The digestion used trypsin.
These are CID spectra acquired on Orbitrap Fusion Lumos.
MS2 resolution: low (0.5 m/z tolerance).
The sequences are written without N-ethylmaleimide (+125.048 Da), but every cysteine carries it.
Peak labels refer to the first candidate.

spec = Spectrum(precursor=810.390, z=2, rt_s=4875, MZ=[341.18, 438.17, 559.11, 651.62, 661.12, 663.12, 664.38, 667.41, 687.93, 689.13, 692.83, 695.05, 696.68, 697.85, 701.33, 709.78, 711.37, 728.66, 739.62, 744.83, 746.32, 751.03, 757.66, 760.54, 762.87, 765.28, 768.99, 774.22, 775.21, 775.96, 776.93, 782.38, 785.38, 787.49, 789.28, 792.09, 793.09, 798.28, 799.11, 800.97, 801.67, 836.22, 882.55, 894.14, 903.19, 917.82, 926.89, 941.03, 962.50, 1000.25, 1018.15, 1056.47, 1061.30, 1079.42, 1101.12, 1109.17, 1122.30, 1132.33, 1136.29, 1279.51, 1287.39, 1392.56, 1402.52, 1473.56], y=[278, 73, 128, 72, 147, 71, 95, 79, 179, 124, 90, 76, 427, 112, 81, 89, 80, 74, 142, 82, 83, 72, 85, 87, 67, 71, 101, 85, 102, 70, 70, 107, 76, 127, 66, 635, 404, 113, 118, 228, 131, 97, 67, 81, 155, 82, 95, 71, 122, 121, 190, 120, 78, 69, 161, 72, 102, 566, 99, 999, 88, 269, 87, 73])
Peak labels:
y(4): 559.11
y(6) +TE: 789.28
y(7) +N: 903.19
y(8) +D: 1018.15
y(9) +N: 1132.33
y(10) +F: 1279.51
y(11) +L: 1392.56
y(11)^2: 696.68
b(3) +NLL: 341.18
b(9): 1061.30
b(11) +CL: 1402.52
b(12) +A: 1473.56
y(8)-18: 1000.25
Peptide call: NLLFNDNTECLAK (confident, 99%)
Modifications: only the fixed ones
Molecular formula: C70H110N18O24S
Monoisotopic mass: 1618.7661 Da
Explained intensity: 37%
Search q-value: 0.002
Protein match: Lactotransferrin (Ltf, P08071)
Species: Mus musculus
Neutral mass: 1618.765 Da
Stretches of unproven order: N1-L2, T8-E9, C10-L11